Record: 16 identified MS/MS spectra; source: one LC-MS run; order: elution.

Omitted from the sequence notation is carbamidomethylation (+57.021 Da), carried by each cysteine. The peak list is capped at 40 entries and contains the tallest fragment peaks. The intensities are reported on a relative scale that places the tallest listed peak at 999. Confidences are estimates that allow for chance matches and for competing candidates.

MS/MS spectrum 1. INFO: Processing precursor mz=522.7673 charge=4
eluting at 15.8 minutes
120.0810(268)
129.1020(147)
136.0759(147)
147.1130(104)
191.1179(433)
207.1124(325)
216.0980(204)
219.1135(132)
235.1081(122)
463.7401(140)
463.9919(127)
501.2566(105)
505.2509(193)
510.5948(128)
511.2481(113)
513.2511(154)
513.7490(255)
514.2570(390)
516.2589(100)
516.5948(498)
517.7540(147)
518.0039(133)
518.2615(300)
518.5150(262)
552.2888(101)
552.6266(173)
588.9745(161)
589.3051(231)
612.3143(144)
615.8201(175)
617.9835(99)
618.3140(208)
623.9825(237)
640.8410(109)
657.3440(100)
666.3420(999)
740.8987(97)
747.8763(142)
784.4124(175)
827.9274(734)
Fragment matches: 147.1130 -> y1; 640.8410 -> y11^2; 740.8987 -> y13^2; 784.4124 -> y14^2; 827.9274 -> y15^2; 552.2888 -> y15^3; 623.9825 -> y17^3; 219.1135 -> b2; 129.1020 -> y1-H2O; 463.7401 -> y8-NH3^2; 191.1179 -> a2; 518.2615 -> precursor-H2O^4; 518.5150 -> precursor-NH3^4; 120.0810 -> immonium F; 552.6266 -> y15^3 iso1
Candidate sequences:
1. AFSQSSSLVTHQKTHSSQK, 90%
Monoisotopic mass: 2087.0396 Da

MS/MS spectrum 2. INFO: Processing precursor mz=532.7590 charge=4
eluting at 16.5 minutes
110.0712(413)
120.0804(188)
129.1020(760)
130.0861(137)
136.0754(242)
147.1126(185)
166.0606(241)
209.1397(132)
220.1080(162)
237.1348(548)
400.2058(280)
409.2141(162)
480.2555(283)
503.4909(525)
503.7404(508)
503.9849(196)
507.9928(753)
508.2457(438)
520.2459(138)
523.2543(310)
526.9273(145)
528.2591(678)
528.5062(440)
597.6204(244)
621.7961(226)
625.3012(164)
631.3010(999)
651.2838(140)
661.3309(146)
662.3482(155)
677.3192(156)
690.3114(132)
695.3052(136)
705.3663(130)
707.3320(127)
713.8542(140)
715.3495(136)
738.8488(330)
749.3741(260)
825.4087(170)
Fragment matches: 409.2141 -> y3; 480.2555 -> y4; 825.4087 -> y7; 621.7961 -> y11^2; 690.3114 -> y12^2; 738.8488 -> y13^2; 597.6204 -> y16^3; 631.3010 -> y17^3; 507.9928 -> y18^4; 237.1348 -> b2; 209.1397 -> a2; 528.2591 -> precursor-H2O^4; 528.5062 -> precursor-NH3^4; 110.0712 -> immonium H; 120.0804 -> immonium F; 508.2457 -> y18^4 iso1
Candidate sequences:
1. VHTGEKPHGCSICGKAFSR, 90%
Monoisotopic mass: 2127.0102 Da

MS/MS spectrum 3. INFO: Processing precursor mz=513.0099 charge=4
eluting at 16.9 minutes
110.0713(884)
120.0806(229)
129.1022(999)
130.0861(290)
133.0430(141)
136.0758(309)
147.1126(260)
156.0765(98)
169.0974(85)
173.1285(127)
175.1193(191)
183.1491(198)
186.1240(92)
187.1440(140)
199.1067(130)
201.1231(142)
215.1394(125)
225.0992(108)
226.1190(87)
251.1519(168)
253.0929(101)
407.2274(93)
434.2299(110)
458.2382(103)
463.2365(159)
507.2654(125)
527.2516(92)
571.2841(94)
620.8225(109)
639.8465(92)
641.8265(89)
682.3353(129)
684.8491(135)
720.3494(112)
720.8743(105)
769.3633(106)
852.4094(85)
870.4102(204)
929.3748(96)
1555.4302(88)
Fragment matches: 147.1126 -> y1; 458.2382 -> y4; 199.1067 -> y5^3; 682.3353 -> y6; 769.3633 -> y7; 870.4102 -> y8; 463.2365 -> b4; 129.1022 -> y1-H2O; 130.0861 -> y1-NH3; 852.4094 -> y8-H2O; 183.1491 -> a2; 110.0713 -> immonium H; 133.0430 -> immonium C(cam)
Candidate sequences:
1. PLHDLCKTTITSSHHSSK, 90%
Monoisotopic mass: 2048.0109 Da

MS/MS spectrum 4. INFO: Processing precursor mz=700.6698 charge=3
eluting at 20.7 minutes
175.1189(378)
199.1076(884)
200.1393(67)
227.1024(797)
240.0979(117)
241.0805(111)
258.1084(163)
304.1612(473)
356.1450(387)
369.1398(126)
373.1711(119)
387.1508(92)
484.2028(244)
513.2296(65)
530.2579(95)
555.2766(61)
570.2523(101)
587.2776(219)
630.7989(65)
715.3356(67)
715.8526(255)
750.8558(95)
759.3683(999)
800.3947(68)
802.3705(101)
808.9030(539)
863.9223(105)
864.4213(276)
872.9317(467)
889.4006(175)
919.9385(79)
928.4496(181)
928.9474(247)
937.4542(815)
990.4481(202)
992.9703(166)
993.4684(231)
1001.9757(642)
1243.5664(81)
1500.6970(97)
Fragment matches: 175.1189 -> y1; 304.1612 -> y2; 530.2579 -> y4; 587.2776 -> y5; 715.3356 -> y6; 802.3705 -> y7; 889.4006 -> y8; 990.4481 -> y9; 630.7989 -> y11^2; 715.8526 -> y13^2; 759.3683 -> y14^2; 808.9030 -> y15^2; 872.9317 -> y16^2; 937.4542 -> y17^2; 1001.9757 -> y18^2; 227.1024 -> b2; 356.1450 -> b3; 484.2028 -> b4; 513.2296 -> y4-NH3; 570.2523 -> y5-NH3; 1243.5664 -> y11-NH3; 1500.6970 -> y14-NH3; 750.8558 -> y14-NH3^2; 800.3947 -> y15-NH3^2; 863.9223 -> y16-H2O^2; 864.4213 -> y16-NH3^2; 928.4496 -> y17-H2O^2; 928.9474 -> y17-NH3^2; 992.9703 -> y18-H2O^2; 993.4684 -> y18-NH3^2; 199.1076 -> a2; 240.0979 -> internal EQ-H2O; 258.1084 -> internal EQ; 369.1398 -> internal EEQ-H2O; 387.1508 -> internal EEQ
Candidate sequences:
1. PEEQVSGLNRTSSQGPEER, 99%
Monoisotopic mass: 2098.9879 Da

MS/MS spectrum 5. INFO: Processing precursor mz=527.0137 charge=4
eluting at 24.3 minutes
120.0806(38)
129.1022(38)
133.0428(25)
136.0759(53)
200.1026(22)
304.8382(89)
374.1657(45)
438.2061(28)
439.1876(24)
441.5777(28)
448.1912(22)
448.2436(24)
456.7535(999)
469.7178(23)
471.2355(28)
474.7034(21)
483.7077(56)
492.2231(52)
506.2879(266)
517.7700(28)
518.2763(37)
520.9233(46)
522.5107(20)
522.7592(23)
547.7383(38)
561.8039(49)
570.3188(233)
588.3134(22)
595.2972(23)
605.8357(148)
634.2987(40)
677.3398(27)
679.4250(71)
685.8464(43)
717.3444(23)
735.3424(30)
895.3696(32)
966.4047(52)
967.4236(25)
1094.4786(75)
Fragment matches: 588.3134 -> y6; 456.7535 -> y9^2; 304.8382 -> y9^3; 506.2879 -> y10^2; 570.3188 -> y11^2; 605.8357 -> y12^2; 685.8464 -> y13^2; 471.2355 -> b4; 634.2987 -> b5; 735.3424 -> b6; 895.3696 -> b7; 448.1912 -> b7^2; 966.4047 -> b8; 483.7077 -> b8^2; 1094.4786 -> b9; 547.7383 -> b9^2; 448.2436 -> y9-NH3^2; 561.8039 -> y11-NH3^2; 677.3398 -> y13-NH3^2; 717.3444 -> b6-H2O; 439.1876 -> b7-H2O^2; 474.7034 -> b8-H2O^2; 522.5107 -> precursor-H2O^4; 522.7592 -> precursor-NH3^4; 200.1026 -> internal AQ; 120.0806 -> immonium F; 133.0428 -> immonium C(cam); 136.0759 -> immonium Y
Candidate sequences:
1. FSHVYTCAQVPARSPASAR, 90%
Monoisotopic mass: 2104.0272 Da

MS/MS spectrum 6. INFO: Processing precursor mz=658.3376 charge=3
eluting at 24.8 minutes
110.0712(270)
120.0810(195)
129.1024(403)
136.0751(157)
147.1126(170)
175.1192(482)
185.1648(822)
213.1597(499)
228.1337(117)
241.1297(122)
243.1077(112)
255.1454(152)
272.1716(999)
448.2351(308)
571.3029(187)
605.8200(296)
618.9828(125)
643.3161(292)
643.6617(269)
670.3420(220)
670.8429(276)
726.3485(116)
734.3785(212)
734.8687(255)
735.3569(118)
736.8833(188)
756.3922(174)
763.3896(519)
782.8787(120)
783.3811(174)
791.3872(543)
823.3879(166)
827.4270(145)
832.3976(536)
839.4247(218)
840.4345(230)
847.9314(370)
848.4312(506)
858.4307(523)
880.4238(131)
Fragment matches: 175.1192 -> y1; 448.2351 -> y3; 735.3569 -> y6; 832.3976 -> y7; 736.8833 -> y14^2; 858.4307 -> y17^2; 643.3161 -> b7; 756.3922 -> b8; 827.4270 -> b9; 571.3029 -> b12^2; 763.3896 -> b16^2; 241.1297 -> b2-NH3
Candidate sequences:
1. TRGGEAALASARPATDCLR, 99%
Monoisotopic mass: 1971.9909 Da

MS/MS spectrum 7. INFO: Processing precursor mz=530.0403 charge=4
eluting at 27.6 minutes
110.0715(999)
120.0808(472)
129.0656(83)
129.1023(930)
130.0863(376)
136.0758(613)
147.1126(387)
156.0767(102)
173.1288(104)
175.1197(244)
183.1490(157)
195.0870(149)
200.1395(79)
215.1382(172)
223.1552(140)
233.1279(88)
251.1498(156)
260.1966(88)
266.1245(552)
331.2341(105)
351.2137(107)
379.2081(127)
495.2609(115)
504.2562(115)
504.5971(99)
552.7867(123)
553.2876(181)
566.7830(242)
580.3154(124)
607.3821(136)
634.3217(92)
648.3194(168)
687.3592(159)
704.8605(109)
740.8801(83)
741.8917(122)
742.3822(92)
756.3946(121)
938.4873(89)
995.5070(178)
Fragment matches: 147.1126 -> y1; 260.1966 -> y2; 331.2341 -> y3; 607.3821 -> y5; 580.3154 -> y15^3; 129.0656 -> b2; 266.1245 -> b3; 379.2081 -> b4; 687.3592 -> b13^2; 504.2562 -> b14^3; 129.1023 -> y1-H2O; 130.0863 -> y1-NH3; 756.3946 -> y13-NH3^2; 351.2137 -> a4; 195.0870 -> internal GH; 223.1552 -> internal HL-CO; 251.1498 -> internal HL; 110.0715 -> immonium H; 136.0758 -> immonium Y
Candidate sequences:
1. AGHLPIHRAAYEGHYLALK, 90%
Monoisotopic mass: 2116.1330 Da

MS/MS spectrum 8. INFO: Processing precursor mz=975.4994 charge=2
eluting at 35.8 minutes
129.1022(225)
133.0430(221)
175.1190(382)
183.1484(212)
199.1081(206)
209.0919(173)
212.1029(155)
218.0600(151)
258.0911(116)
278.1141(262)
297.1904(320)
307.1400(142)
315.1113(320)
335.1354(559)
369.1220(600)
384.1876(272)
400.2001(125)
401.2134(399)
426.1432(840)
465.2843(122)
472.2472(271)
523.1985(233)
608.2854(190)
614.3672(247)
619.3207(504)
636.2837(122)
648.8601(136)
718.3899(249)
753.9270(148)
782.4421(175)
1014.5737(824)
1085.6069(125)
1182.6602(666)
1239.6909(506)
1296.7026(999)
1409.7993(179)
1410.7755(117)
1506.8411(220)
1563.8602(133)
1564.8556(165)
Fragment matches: 175.1190 -> y1; 401.2134 -> y3; 472.2472 -> y4; 619.3207 -> y5; 718.3899 -> y6; 1014.5737 -> y9; 1085.6069 -> y10; 1182.6602 -> y11; 1239.6909 -> y12; 1296.7026 -> y13; 648.8601 -> y13^2; 1409.7993 -> y14; 1506.8411 -> y15; 753.9270 -> y15^2; 1563.8602 -> y16; 782.4421 -> y16^2; 384.1876 -> y3-NH3; 209.0919 -> b2-H2O; 369.1220 -> b3-H2O; 426.1432 -> b4-H2O; 523.1985 -> b5-H2O; 636.2837 -> b6-H2O; 608.2854 -> b13-NH3^2; 199.1081 -> a2; 212.1029 -> internal GGP; 218.0600 -> internal CG; 258.0911 -> internal PC; 297.1904 -> internal PAK; 315.1113 -> internal PCG; 465.2843 -> internal PAPAK; 614.3672 -> internal PAKVFA; 133.0430 -> immonium C(cam); 1564.8556 -> y16 iso1
Candidate sequences:
1. EPCGPLGGPAPAKVFAPER, 99%
Monoisotopic mass: 1948.9829 Da

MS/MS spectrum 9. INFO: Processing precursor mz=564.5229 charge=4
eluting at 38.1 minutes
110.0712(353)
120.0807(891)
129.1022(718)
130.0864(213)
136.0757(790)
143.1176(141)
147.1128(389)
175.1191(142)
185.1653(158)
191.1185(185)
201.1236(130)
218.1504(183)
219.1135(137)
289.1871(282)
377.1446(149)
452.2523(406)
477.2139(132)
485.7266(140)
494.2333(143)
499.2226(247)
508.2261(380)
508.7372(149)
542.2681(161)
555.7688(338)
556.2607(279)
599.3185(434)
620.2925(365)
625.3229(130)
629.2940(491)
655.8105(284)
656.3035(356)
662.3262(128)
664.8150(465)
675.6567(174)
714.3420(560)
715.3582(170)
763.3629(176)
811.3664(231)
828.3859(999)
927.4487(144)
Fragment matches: 147.1128 -> y1; 218.1504 -> y2; 289.1871 -> y3; 452.2523 -> y4; 599.3185 -> y5; 714.3420 -> y6; 828.3859 -> y7; 927.4487 -> y8; 508.2261 -> b8^2; 629.2940 -> b10^2; 664.8150 -> b11^2; 656.3035 -> b16^3; 129.1022 -> y1-H2O; 130.0864 -> y1-NH3; 201.1236 -> y2-NH3; 811.3664 -> y7-NH3; 120.0807 -> b2-H2O^2; 499.2226 -> b8-H2O^2; 555.7688 -> b9-H2O^2; 556.2607 -> b9-NH3^2; 620.2925 -> b10-H2O^2; 655.8105 -> b11-H2O^2; 377.1446 -> internal NDF; 110.0712 -> immonium H; 136.0757 -> immonium Y
Candidate sequences:
1. QKSHENQYLEAVNDFYAAK, 99%
Monoisotopic mass: 2254.0655 Da

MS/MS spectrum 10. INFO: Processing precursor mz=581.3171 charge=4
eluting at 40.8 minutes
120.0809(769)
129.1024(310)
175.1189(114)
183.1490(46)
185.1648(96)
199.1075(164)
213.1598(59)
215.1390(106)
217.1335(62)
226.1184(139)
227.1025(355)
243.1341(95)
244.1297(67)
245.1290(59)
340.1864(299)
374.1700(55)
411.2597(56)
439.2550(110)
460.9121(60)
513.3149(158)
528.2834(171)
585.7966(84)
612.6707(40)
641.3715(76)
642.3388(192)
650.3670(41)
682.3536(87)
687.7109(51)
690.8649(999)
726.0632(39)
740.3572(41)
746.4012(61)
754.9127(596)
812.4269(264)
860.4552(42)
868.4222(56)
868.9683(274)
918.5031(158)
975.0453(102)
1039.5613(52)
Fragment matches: 175.1189 -> y1; 513.3149 -> y4; 641.3715 -> y5; 528.2834 -> y8^2; 585.7966 -> y9^2; 642.3388 -> y10^2; 690.8649 -> y11^2; 460.9121 -> y11^3; 754.9127 -> y12^2; 812.4269 -> y13^2; 868.9683 -> y14^2; 918.5031 -> y15^2; 612.6707 -> y15^3; 975.0453 -> y16^2; 650.3670 -> y16^3; 1039.5613 -> y17^2; 245.1290 -> b2; 374.1700 -> b3; 682.3536 -> y11-NH3^2; 746.4012 -> y12-NH3^2; 860.4552 -> y14-NH3^2; 217.1335 -> a2; 185.1648 -> internal LV-CO; 199.1075 -> internal PE-CO; 213.1598 -> internal LV; 215.1390 -> internal EL-CO; 226.1184 -> internal QP; 227.1025 -> internal PE; 243.1341 -> internal EL; 244.1297 -> internal DK; 340.1864 -> internal PEL; 439.2550 -> internal PELV; 740.3572 -> internal PLDREE; 120.0809 -> immonium F
Candidate sequences:
1. FPELVLDKPLDREEQPQLR, 99%
Monoisotopic mass: 2321.2379 Da

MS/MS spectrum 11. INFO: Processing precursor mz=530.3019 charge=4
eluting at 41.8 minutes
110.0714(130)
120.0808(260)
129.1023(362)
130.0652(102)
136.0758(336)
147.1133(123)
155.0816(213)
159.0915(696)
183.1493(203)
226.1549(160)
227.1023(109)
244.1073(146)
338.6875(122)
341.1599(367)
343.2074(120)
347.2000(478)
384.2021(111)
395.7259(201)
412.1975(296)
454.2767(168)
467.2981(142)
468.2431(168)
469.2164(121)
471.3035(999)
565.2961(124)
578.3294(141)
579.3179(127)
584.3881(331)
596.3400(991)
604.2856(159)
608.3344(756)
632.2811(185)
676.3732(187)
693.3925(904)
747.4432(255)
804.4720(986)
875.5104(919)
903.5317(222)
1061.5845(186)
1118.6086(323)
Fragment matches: 147.1133 -> y1; 471.3035 -> y4; 584.3881 -> y5; 804.4720 -> y7; 875.5104 -> y8; 1061.5845 -> y9; 1118.6086 -> y10; 608.3344 -> y11^2; 226.1549 -> b2; 467.2981 -> b4; 596.3400 -> b5; 693.3925 -> b6; 347.2000 -> b6^2; 395.7259 -> b7^2; 903.5317 -> b8; 129.1023 -> y1-H2O; 454.2767 -> y4-NH3; 578.3294 -> b5-H2O; 579.3179 -> b5-NH3; 338.6875 -> b6-NH3^2; 155.0816 -> internal PG; 227.1023 -> internal EP; 244.1073 -> internal GW; 341.1599 -> internal PGW; 412.1975 -> internal PGWA; 468.2431 -> internal PLQE; 469.2164 -> internal PGWAG; 565.2961 -> internal PLQEP; 632.2811 -> internal PGWAGY; 136.0758 -> immonium Y; 159.0915 -> immonium W
Candidate sequences:
1. KPLQEPPIPGWAGYLPRAK, 99%
Monoisotopic mass: 2117.1786 Da

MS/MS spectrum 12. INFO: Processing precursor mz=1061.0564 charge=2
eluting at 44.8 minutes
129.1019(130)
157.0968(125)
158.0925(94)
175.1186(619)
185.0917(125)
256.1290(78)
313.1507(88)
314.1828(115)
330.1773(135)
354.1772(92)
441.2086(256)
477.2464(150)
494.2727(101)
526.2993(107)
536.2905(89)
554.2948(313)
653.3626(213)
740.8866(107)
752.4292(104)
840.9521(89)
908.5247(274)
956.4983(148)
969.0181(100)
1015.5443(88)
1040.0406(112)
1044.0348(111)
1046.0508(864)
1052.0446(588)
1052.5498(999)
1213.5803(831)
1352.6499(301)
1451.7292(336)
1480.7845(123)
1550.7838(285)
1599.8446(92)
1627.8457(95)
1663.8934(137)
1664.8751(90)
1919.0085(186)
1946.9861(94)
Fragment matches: 175.1186 -> y1; 494.2727 -> y4; 956.4983 -> y8; 1213.5803 -> y10; 840.9521 -> y14^2; 969.0181 -> y17^2; 185.0917 -> b2; 256.1290 -> b3; 313.1507 -> b4; 441.2086 -> b5; 554.2948 -> b6; 653.3626 -> b7; 752.4292 -> b8; 908.5247 -> b9; 1480.7845 -> b14; 740.8866 -> b14^2; 1627.8457 -> b15; 1946.9861 -> b18; 158.0925 -> y1-NH3; 314.1828 -> y3-NH3; 477.2464 -> y4-NH3; 1352.6499 -> y11-NH3; 1451.7292 -> y12-NH3; 1550.7838 -> y13-NH3; 1663.8934 -> y14-NH3; 536.2905 -> b6-H2O; 157.0968 -> a2; 526.2993 -> a6; 1599.8446 -> a15; 1919.0085 -> a18; 1052.0446 -> precursor-H2O^2; 1052.5498 -> precursor-NH3^2; 354.1772 -> internal PAGQ
Candidate sequences:
1. SPAGQLVVRPCPAFFYGVR, 99%
Monoisotopic mass: 2120.0990 Da

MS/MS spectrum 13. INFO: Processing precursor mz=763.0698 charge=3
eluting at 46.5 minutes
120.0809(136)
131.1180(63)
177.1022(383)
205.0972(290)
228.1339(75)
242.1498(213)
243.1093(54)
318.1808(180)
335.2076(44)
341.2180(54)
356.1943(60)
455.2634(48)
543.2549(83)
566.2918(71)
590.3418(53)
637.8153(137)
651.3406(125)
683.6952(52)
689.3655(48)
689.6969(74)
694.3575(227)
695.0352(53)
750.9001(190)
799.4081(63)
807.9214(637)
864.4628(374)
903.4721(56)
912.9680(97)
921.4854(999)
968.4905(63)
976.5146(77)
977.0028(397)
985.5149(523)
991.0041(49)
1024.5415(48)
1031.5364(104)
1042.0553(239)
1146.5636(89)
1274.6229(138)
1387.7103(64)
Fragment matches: 590.3418 -> y4; 903.4721 -> y7; 1031.5364 -> y8; 1146.5636 -> y9; 1274.6229 -> y10; 637.8153 -> y10^2; 1387.7103 -> y11; 694.3575 -> y11^2; 750.9001 -> y12^2; 807.9214 -> y13^2; 864.4628 -> y14^2; 921.4854 -> y15^2; 985.5149 -> y16^2; 1042.0553 -> y17^2; 695.0352 -> y17^3; 205.0972 -> b2; 318.1808 -> b3; 799.4081 -> y13-NH3^2; 912.9680 -> y15-NH3^2; 976.5146 -> y16-H2O^2; 977.0028 -> y16-NH3^2; 543.2549 -> b5-NH3; 177.1022 -> a2; 228.1339 -> internal NL; 242.1498 -> internal LQ; 243.1093 -> internal QN; 341.2180 -> internal LNL; 356.1943 -> internal LQN; 455.2634 -> internal NLNL; 120.0809 -> immonium F
Candidate sequences:
1. GFLQNLNLIQDQNAQTRWK, 99%
Monoisotopic mass: 2286.1869 Da

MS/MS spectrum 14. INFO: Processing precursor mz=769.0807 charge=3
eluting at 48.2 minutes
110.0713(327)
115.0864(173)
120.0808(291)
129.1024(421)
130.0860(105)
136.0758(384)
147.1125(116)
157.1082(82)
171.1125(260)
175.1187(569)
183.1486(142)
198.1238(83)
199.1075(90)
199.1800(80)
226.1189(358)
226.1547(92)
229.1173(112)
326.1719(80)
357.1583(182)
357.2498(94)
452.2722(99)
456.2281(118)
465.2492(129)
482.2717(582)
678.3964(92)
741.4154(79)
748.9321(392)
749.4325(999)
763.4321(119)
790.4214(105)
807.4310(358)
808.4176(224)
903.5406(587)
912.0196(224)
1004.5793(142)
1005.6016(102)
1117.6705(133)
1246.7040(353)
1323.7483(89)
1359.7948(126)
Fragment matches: 175.1187 -> y1; 678.3964 -> y5; 903.5406 -> y7; 452.2722 -> y7^2; 1004.5793 -> y8; 1117.6705 -> y9; 1246.7040 -> y10; 1359.7948 -> y11; 199.1075 -> b2; 157.1082 -> y1-H2O; 171.1125 -> a2; 357.1583 -> internal PQM; 456.2281 -> internal PQMV; 136.0758 -> immonium Y
Candidate sequences:
1. PTPQMVEYIELTPKLQYVR, 90%
Monoisotopic mass: 2304.2188 Da

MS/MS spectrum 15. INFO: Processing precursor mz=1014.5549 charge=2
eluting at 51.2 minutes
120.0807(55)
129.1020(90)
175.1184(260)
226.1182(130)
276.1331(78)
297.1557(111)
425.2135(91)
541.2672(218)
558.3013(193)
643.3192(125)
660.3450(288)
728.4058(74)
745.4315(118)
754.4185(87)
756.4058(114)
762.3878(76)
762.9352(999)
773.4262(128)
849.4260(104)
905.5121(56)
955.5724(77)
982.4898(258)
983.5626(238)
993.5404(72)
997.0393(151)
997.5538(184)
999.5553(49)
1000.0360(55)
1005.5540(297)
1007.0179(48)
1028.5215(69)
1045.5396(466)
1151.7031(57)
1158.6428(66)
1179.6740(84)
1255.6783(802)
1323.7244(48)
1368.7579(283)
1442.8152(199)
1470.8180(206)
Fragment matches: 175.1184 -> y1; 558.3013 -> y5; 762.3878 -> y7; 849.4260 -> y8; 1045.5396 -> y10; 1158.6428 -> y11; 1255.6783 -> y12; 1368.7579 -> y13; 762.9352 -> y14^2; 905.5121 -> y17^2; 276.1331 -> b3; 660.3450 -> b6; 773.4262 -> b7; 983.5626 -> b9; 1179.6740 -> b11; 1323.7244 -> b13; 1470.8180 -> b14; 541.2672 -> y5-NH3; 1028.5215 -> y10-NH3; 754.4185 -> y14-NH3^2; 643.3192 -> b6-NH3; 756.4058 -> b7-NH3; 745.4315 -> a7; 955.5724 -> a9; 1442.8152 -> a14; 1005.5540 -> precursor-H2O^2; 226.1182 -> internal PQ; 297.1557 -> internal PQA; 120.0807 -> immonium F
Candidate sequences:
1. AFGLDRLPLPVSGFPQASR, 99%
Monoisotopic mass: 2027.0952 Da

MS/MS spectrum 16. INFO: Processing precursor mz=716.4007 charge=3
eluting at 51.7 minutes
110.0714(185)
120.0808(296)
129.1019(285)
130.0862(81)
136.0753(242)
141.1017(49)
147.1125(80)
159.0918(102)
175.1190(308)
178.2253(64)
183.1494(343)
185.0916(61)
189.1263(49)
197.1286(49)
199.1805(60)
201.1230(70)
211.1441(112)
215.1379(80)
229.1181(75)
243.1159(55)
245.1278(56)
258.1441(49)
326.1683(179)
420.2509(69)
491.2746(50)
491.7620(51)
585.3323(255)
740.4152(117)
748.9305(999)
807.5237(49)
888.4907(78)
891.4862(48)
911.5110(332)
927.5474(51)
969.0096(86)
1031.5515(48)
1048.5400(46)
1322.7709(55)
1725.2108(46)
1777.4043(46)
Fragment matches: 175.1190 -> y1; 807.5237 -> y7; 748.9305 -> y12^2; 911.5110 -> y15^2; 211.1441 -> b2; 326.1683 -> b3; 740.4152 -> y12-NH3^2; 183.1494 -> a2; 201.1230 -> internal LD-CO; 229.1181 -> internal LD; 110.0714 -> immonium H; 136.0753 -> immonium Y
Candidate sequences:
1. PLDPLDPCLYRGLLLVHR, 90%
Monoisotopic mass: 2146.1721 Da

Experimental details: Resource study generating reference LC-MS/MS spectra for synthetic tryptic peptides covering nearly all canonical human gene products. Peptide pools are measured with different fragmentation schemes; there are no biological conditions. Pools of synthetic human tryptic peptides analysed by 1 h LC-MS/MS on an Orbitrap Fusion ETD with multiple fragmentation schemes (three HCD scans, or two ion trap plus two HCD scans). Recorded for this sample: run type: standard. Fragmentation mode: HCD. The peptides are synthetic standards.